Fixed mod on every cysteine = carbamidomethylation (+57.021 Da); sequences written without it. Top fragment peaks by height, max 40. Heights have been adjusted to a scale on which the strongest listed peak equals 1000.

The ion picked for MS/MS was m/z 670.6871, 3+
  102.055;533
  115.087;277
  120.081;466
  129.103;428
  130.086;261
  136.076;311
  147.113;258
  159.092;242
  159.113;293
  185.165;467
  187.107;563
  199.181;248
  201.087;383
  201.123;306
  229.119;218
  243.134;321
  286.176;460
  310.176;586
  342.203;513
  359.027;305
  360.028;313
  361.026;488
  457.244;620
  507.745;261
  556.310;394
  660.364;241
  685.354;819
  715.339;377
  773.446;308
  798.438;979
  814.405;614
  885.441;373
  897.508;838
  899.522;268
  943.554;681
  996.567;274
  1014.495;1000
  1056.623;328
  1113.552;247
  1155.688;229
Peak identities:
147.113 y1
310.176 y2
457.244 y3
556.310 y4
685.354 y5
798.438 y6
897.508 y7
996.567 y8
715.339 b6
814.405 b7
885.441 b8
1014.495 b9
507.745 b9²⁺
1113.552 b10
129.103 y1-H2O
130.086 y1-NH3
115.087 a2
201.087 internal AE
201.123 internal EV-CO
229.119 internal EV
243.134 internal LE
342.203 internal VLE
102.055 immonium E
120.081 immonium F
136.076 immonium Y
159.092 immonium W
Top hit: AAEKWEVAEVVLEVFYK
Probability: 99%
Close rivals: n/a
Theoretical neutral mass: 2009.0510 Da; Share of listed intensity explained: 70%; Backbone bonds with an ion: 11 of 16; Taxon: Mus musculus

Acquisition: Taxon: Mus musculus. Conditions of this sample: strain: E14 embryonic stem cells; material: nuclear extract; genotype: endogenous N-terminal FLAG-HA-tagged Kat6b; treatment: FLAG affinity purification, bait KAT6B; extract: anti-FLAG pull-down eluate, in-gel trypsin digest. Peptides were produced with trypsin as the protease. Run on Orbitrap Fusion Lumos, fragmented with HCD.